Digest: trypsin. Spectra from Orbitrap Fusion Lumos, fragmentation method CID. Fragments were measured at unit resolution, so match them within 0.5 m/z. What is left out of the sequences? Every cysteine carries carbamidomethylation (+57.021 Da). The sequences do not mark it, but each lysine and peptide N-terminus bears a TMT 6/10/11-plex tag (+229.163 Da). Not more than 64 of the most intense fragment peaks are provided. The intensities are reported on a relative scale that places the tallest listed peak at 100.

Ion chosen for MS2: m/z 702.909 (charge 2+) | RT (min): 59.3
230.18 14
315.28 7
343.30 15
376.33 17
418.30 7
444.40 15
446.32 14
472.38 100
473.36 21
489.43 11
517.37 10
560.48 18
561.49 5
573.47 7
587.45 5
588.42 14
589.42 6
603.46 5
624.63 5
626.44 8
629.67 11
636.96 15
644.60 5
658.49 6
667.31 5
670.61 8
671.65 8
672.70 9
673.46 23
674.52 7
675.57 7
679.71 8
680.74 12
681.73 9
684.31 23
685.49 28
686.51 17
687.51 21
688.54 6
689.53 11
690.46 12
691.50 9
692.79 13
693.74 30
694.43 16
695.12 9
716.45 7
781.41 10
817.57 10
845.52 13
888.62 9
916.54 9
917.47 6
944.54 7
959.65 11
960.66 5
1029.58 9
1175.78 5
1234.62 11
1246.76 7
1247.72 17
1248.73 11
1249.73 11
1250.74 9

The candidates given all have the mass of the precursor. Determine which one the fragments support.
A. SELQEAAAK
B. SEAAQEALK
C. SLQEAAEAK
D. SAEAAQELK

Answer: B (SEAAQEALK). Compare the matched b and y ions: 6 for A, 15 for B, 3 for C and 9 for D.

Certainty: 0.99
Identified fragments: [(376.33, "y(1)"), (418.30, "a(2)"), (446.32, "b(2)"), (472.38, "y(2)-NH3"), (473.36, "y(2)-NH3 iso1"), (489.43, "y(2)"), (517.37, "b(3)"), (560.48, "y(3)"), (561.49, "y(3) iso1"), (588.42, "b(4)"), (589.42, "b(4) iso1"), (689.53, "y(4)"), (693.74, "precursor-H2O²⁺"), (716.45, "b(5)"), (817.57, "y(5)"), (845.52, "b(6)"), (888.62, "y(6)"), (916.54, "b(7)"), (917.47, "b(7) iso1"), (959.65, "y(7)"), (960.66, "y(7) iso1"), (1029.58, "b(8)")]